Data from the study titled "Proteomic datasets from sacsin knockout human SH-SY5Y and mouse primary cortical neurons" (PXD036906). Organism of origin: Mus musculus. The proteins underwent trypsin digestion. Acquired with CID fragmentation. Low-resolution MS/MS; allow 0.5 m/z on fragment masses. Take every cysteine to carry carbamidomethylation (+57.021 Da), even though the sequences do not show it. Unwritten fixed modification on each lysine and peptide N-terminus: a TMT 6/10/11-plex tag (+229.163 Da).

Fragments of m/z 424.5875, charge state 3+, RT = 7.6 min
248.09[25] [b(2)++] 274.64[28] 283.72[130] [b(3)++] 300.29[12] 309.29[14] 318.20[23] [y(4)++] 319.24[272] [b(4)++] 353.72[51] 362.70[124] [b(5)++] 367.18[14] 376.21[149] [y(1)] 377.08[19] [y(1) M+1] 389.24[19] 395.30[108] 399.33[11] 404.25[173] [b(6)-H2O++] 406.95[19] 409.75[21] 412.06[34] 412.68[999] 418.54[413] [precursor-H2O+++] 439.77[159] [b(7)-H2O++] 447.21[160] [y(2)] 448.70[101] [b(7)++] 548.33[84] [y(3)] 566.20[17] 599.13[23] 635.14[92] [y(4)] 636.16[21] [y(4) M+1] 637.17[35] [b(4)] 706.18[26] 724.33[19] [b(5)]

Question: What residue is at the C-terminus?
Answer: K (lysine).

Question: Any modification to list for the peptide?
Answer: None.

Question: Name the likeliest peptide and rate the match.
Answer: HQAASTAK
Conf.: secure

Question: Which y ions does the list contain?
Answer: y1, y2, y3 and y4.